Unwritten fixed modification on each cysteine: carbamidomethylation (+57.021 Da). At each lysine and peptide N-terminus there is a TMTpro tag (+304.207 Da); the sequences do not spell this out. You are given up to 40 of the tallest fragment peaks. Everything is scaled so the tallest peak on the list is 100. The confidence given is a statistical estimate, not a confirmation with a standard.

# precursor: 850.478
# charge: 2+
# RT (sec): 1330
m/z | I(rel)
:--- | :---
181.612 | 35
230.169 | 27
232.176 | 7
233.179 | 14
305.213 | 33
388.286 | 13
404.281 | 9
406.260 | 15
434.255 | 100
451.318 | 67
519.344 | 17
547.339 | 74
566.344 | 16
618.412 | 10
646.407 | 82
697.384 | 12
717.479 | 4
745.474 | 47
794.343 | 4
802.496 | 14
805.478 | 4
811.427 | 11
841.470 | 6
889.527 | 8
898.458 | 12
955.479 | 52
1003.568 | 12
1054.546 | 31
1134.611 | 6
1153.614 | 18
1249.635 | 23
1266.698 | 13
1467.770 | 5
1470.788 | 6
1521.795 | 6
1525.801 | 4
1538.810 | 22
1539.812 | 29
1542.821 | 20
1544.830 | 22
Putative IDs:
* EIVVGSNMDK, 99%
Calculated monoisotopic mass: 1698.9472 Da
Matched intensity: 75%
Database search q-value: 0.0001
Observed mass: 1698.941 Da
Ion assignments: {"305.213": "whole tag", "406.260": "a1", "434.255": "b1", "451.318": "y1", "519.344": "a2", "547.339": "b2", "566.344": "y2", "618.412": "a3", "646.407": "b3", "697.384": "y3", "717.479": "a4", "745.474": "b4", "802.496": "b5", "811.427": "y4", "841.470": "parent-H2O²⁺", "889.527": "b6", "898.458": "y5", "955.479": "y6", "1003.568": "b7", "1054.546": "y7", "1134.611": "b8", "1153.614": "y8", "1249.635": "b9", "1266.698": "y9"}

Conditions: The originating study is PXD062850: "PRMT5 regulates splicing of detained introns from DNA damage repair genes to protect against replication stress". In terms of species, the sample is from Homo sapiens. Conditions of this sample: material: Merkel cell carcinoma cells. Peptides were generated by digestion with trypsin. Instrument = Orbitrap Eclipse; fragmentation = HCD.